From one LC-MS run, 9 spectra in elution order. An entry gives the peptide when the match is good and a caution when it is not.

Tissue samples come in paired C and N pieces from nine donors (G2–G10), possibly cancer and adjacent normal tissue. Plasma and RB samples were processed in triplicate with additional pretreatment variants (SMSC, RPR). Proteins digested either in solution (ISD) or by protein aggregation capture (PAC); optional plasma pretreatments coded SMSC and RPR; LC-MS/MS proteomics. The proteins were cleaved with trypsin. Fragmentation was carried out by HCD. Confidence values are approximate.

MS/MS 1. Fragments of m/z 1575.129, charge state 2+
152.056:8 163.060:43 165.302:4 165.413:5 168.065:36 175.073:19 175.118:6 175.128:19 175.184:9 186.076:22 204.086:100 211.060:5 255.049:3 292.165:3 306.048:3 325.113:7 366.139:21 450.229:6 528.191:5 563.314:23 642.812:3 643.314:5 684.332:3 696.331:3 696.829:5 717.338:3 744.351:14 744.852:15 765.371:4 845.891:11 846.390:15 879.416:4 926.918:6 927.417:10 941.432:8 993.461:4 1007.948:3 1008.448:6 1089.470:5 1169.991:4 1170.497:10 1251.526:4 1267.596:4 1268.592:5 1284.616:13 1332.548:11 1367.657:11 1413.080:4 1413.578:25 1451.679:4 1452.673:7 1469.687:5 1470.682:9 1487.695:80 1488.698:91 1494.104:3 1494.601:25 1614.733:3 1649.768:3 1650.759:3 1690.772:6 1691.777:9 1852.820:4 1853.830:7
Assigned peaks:
ion	m/z
y1+ +R	175.12
y4+ +SST	450.23
y5+ +I	563.31
y7+ +SD	765.37
y8+ +N	879.42
y9+ +N	993.46
b2+ +YK	292.17
HexNAc-2H2O oxonium	168.07
HexNAc-H2O oxonium	186.08
HexNAc oxonium	204.09
HexHexNAc oxonium	366.14
Hex2HexNAc oxonium	528.19
Y0++	642.81
Y1++	744.35
Y2++	845.89
Y3++	926.92
Y4++	1007.95
Y0+	1284.62
Y1+	1487.70
Y2+	1690.77
Y3+	1852.82
internal SS	175.07
Y1++ isotope	744.85
Y2++ isotope	846.39
Y3++ isotope	927.42
Y4++ isotope	1008.45
Y1+ isotope	1488.70
Y2+ isotope	1691.78
Y3+ isotope	1853.83
Ranking:
#1 YKN[Glycan:HexNAc2Hex9]NSDISSTR, 90%
Modified residues: an N-glycan of composition HexNAc2Hex9 on N3
Cleavages seen: 6 of 10

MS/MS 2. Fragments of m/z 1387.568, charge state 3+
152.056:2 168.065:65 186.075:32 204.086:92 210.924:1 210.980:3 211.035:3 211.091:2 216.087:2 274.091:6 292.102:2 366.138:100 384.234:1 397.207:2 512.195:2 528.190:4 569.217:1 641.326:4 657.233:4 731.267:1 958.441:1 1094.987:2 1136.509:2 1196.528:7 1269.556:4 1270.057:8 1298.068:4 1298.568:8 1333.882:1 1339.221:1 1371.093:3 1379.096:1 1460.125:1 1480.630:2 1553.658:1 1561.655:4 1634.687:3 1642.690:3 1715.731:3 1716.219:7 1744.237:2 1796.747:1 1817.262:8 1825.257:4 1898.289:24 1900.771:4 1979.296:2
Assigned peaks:
ion	m/z
y3+ +SYK	397.21
b3+ +LRN	384.23
b5+ +PC[Carbamidomethyl]	641.33
b8+ +TSE	958.44
HexNAc-2H2O oxonium	168.07
HexNAc-H2O oxonium	186.08
HexNAc oxonium	204.09
HexHexNAc oxonium	366.14
HexHexNAcFuc oxonium	512.20
Hex2HexNAc oxonium	528.19
Y0++	1094.99
Y1++	1196.53
Y1+Fuc++	1269.56
Y2++	1298.07
Y2+Fuc++	1371.09
Y3++	1379.10
Y4++	1460.13
Y1+Fuc++ isotope	1270.06
Y2++ isotope	1298.57
Ranking:
#1 LRNPC[Carbamidomethyl]TSEQNC[Carbamidomethyl]TSPFSYK, glycosylated (about 1972 Da of glycan, composition uncertain), 90%

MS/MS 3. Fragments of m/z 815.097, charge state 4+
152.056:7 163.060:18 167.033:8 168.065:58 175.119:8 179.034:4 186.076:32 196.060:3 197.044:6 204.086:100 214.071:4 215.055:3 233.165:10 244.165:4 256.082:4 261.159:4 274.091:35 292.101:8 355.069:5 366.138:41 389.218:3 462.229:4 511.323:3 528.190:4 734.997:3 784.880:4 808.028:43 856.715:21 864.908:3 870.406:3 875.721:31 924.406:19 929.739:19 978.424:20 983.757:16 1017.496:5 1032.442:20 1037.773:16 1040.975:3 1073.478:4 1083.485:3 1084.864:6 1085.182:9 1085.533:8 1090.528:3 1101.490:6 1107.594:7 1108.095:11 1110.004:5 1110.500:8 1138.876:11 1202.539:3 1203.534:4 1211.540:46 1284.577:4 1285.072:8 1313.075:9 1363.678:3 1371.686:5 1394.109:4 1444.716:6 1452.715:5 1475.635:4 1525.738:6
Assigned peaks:
ion	m/z
y1+ +R	175.12
y4+ +GTE	462.23
y7+ +FFN	870.41
b2+ +FL	261.16
b3+ +Q	389.22
a2+	233.17
HexNAc-2H2O oxonium	168.07
HexNAc-H2O oxonium	186.08
HexNAc oxonium	204.09
HexHexNAc oxonium	366.14
Hex2HexNAc oxonium	528.19
Y1+++	808.03
Y1+Fuc+++	856.72
Y2+++	875.72
Y2+Fuc+++	924.41
Y3+++	929.74
Y4+++	983.76
Y5+++	1037.77
Y0++	1110.00
Y1++	1211.54
Y1+Fuc++	1284.58
Y2++	1313.08
Y3++	1394.11
Y0++ isotope	1110.50
Y1+Fuc++ isotope	1285.07
Ranking:
#1 FLQQDKYEC[Carbamidomethyl]HFFNGTER with an N-glycan of about 1038 Da, composition not settled, 90%

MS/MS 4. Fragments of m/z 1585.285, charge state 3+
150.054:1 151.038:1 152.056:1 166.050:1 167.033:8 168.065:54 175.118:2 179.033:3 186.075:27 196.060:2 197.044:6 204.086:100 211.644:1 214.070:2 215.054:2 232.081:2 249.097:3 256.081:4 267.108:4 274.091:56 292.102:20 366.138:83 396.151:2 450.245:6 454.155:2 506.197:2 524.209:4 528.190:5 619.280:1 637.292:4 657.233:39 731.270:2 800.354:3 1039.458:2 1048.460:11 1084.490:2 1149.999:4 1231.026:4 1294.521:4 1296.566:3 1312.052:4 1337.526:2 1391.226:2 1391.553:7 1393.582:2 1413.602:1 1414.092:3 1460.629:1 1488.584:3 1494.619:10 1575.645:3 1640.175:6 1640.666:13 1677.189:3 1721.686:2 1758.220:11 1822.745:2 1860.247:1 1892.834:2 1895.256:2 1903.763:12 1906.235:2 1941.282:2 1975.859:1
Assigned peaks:
ion	m/z
y1+ +R	175.12
y3+ +FQ	450.25
b2+ +EH	267.11
b3+ +E	396.15
b5+ +GA	524.21
b6+ +I	637.29
b7+ +Y	800.35
b2-H2O+	249.10
b5-H2O+	506.20
b6-H2O+	619.28
HexNAc-2H2O oxonium	168.07
HexNAc-H2O oxonium	186.08
HexNAc oxonium	204.09
NeuAc-H2O oxonium	274.09
NeuAc oxonium	292.10
HexHexNAc oxonium	366.14
Hex2HexNAc oxonium	528.19
HexHexNAcNeuAc oxonium	657.23
Y1++	1048.46
Y2++	1150.00
Y3++	1231.03
Y4++	1312.05
Y0+	1892.83
Ranking:
#1 EHEGAIYPDNTTDFQR, glycosylated (about 2861 Da of glycan, composition uncertain), 90%

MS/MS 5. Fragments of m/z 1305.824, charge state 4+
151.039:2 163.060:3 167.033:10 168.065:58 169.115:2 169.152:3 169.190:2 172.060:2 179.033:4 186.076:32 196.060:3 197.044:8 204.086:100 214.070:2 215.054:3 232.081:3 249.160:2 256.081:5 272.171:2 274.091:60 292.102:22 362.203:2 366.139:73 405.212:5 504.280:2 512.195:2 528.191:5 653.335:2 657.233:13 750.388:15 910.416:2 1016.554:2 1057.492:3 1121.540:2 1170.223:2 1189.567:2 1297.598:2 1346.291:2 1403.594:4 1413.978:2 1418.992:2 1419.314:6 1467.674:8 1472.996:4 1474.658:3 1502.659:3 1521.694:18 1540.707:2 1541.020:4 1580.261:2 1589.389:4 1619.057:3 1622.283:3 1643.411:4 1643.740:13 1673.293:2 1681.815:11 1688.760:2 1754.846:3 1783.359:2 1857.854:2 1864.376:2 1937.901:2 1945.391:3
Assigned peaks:
ion	m/z
y3+ +NTK	362.20
y6+ +PGH	653.34
y7+ +P	750.39
y8+ +C[Carbamidomethyl]	910.42
y9+ +F	1057.49
y13+	1403.59
y14+ +V	1502.66
y16+ +SV	1688.76
b3+ +YIQ	405.21
b4+ +V	504.28
b8+	1016.55
a2+	249.16
HexNAc-2H2O oxonium	168.07
HexNAc-H2O oxonium	186.08
HexNAc oxonium	204.09
NeuAc-H2O oxonium	274.09
NeuAc oxonium	292.10
HexHexNAc oxonium	366.14
HexHexNAcFuc oxonium	512.20
Hex2HexNAc oxonium	528.19
HexHexNAcNeuAc oxonium	657.23
Y1+++	1121.54
Y1+Fuc+++	1170.22
Y0++	1580.26
Y1++	1681.82
Y1+Fuc++	1754.85
Y2++	1783.36
Y3++	1864.38
Y4++	1945.39
Ranking:
#1 YIQVVYLHNNN[Glycan:HexNAc4Hex5Fuc1NeuAc1]ISVVGSSDFC[Carbamidomethyl]PPGHNTK with an M+1 precursor, 90%
Modified residues: an N-glycan of composition HexNAc4Hex5Fuc1NeuAc1 on N11 and carbamidomethylation on C21
Cleavages seen: 11 of 27

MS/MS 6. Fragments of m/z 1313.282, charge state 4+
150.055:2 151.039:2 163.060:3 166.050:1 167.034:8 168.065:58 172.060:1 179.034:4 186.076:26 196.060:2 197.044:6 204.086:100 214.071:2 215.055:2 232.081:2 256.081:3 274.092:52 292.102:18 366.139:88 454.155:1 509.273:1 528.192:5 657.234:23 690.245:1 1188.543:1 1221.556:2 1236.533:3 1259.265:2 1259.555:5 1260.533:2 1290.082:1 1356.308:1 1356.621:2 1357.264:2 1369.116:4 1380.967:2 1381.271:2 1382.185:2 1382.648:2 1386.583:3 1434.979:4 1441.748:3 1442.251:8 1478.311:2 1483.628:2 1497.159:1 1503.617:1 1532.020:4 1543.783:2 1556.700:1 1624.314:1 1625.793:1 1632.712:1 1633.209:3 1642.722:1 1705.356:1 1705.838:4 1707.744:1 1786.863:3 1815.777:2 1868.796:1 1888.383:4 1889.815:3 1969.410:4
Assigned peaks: none made
Ranking: none found

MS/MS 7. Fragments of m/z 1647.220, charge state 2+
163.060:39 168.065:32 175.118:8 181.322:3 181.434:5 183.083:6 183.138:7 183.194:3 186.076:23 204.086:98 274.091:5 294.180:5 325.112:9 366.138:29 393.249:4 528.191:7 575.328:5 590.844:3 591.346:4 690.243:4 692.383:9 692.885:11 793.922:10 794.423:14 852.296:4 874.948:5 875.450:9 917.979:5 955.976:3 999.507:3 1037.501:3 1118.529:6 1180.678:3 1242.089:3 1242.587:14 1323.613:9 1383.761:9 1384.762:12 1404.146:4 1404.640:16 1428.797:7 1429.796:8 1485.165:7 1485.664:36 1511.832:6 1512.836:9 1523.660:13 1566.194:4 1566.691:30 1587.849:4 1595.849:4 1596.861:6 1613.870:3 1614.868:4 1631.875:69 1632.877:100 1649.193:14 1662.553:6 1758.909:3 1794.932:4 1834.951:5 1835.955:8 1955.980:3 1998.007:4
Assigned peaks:
ion	m/z
y1+ +R	175.12
y4+ +TWL	575.33
y10+	1180.68
y10++	590.84
HexNAc-2H2O oxonium	168.07
HexNAc-H2O oxonium	186.08
HexNAc oxonium	204.09
HexHexNAc oxonium	366.14
Hex2HexNAc oxonium	528.19
Y2++	917.98
Y0+	1428.80
Y1+	1631.88
Y2+	1834.95
internal PPV	294.18
internal PPVV	393.25
y10++ isotope	591.35
Y0+ isotope	1429.80
Y1+ isotope	1632.88
Y2+ isotope	1835.96
Ranking:
#1 FTPPVVNVTWLR, glycosylated (about 1865 Da of glycan, composition uncertain), 90%

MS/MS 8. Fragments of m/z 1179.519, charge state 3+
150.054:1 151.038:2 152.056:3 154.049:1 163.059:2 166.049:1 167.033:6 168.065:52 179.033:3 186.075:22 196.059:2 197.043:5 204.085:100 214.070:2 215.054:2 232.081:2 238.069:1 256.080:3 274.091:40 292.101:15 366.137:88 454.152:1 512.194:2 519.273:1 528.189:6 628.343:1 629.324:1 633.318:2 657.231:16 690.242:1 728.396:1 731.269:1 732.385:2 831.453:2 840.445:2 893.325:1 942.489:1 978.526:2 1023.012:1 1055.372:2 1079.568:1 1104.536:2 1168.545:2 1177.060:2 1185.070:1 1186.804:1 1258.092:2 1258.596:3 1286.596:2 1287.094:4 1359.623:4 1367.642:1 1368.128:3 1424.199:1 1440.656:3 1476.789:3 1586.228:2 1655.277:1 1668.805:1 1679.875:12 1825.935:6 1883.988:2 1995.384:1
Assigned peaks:
ion	m/z
y5+	519.27
y6+ +N	633.32
y7+ +V	732.39
y8+ +V	831.45
y9+ +F	978.53
y10+ +T	1079.57
b6-H2O+	628.34
b6-NH3+	629.32
b7-NH3+	728.40
HexNAc-2H2O oxonium	168.07
HexNAc-H2O oxonium	186.08
HexNAc oxonium	204.09
NeuAc-H2O oxonium	274.09
NeuAc oxonium	292.10
HexHexNAc oxonium	366.14
HexHexNAcFuc oxonium	512.19
Hex2HexNAc oxonium	528.19
HexHexNAcNeuAc oxonium	657.23
Y1++	840.45
Y3++	1023.01
Y5++	1185.07
Y0+	1476.79
Y1+	1679.88
Y1+Fuc+	1825.94
Ranking:
#1 VAN[Glycan:HexNAc4Hex5Fuc1NeuAc1]LTFVVNSLDGK, 90%
Modified residues: an N-glycan of composition HexNAc4Hex5Fuc1NeuAc1 on N3
Cleavages seen: 6 of 13

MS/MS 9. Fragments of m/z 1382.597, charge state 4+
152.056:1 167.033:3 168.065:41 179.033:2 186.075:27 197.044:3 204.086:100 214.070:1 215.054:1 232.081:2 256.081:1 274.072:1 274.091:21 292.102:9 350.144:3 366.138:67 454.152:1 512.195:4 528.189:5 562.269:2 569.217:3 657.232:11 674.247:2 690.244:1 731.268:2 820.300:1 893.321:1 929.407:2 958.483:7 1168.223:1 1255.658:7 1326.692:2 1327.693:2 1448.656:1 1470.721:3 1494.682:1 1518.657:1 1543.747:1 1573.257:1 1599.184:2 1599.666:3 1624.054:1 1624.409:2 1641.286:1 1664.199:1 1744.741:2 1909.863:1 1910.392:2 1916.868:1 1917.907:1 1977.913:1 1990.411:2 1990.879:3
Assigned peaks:
ion	m/z
y5+	562.27
y8+ +PIW	958.48
y11+ +PSI	1255.66
y12+ +A	1326.69
b8+	929.41
HexNAc-2H2O oxonium	168.07
HexNAc-H2O oxonium	186.08
HexNAc oxonium	204.09
NeuAc-H2O oxonium	274.09
NeuAc oxonium	292.10
HexHexNAc oxonium	366.14
HexHexNAcFuc oxonium	512.20
Hex2HexNAc oxonium	528.19
HexHexNAcNeuAc oxonium	657.23
Y1++	1470.72
Y1+Fuc++	1543.75
y12+ isotope	1327.69
Ranking:
#1 NPNNDQVFPN[Glycan:HexNAc6Hex7Fuc1NeuAc1]GTLAPSIPIWGGSWR, 90%
Modified residues: an N-glycan of composition HexNAc6Hex7Fuc1NeuAc1 on N10
Cleavages seen: 5 of 24